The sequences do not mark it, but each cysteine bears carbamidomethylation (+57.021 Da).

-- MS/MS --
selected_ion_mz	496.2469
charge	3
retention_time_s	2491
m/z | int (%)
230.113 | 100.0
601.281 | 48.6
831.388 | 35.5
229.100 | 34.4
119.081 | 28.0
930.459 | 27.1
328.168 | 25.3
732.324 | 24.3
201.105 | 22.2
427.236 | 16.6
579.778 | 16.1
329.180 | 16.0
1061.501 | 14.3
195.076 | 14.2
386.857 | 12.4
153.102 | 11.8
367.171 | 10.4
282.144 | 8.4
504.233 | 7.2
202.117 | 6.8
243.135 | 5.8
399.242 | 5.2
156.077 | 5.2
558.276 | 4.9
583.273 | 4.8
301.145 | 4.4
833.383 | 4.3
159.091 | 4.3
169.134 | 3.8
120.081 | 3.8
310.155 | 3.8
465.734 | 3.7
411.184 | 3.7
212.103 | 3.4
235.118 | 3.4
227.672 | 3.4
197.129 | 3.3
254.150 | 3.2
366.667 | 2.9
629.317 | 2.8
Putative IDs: {"TQVPMVVMPHGGPH": "secure"}
Formula: C65H103N19O17S2
Precursor error: -2.2 ppm
Matched intensity: 82%
Backbone bonds with an ion: 11 of 13
Protein: Acylamino-acid-releasing enzyme (APEH, P13798)
Protein positions: 498-511
Species: Homo sapiens
Precursor neutral mass: 1485.719 Da
Residues whose order the peaks leave open: T1-Q2, G12-P13
Annotated peaks:
156.077 y1
310.155 y3
367.171 y4
504.233 y5
601.281 y6
301.145 y6^2
732.324 y7
366.667 y7^2
831.388 y8
930.459 y9
465.734 y9^2
1061.501 y10
579.778 y11^2
386.857 y11^3
629.317 y12^2
230.113 b2
329.180 b3
235.118 y2-H2O
212.103 b2-H2O
202.117 a2
169.134 internal VP-CO
197.129 internal VP
201.105 internal PM-CO
229.100 internal PM
328.168 internal VPM
427.236 internal VPMV
558.276 internal PMVVM

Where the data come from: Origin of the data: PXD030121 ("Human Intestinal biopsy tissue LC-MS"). Biological source: Homo sapiens. Sample details: material: colon biopsy tissue; clinical group: severe ulcerative colitis; treatment: none (no infliximab history). The sample was digested using trypsin. Spectra were acquired by HCD fragmentation; the instrument was Orbitrap Exploris 480.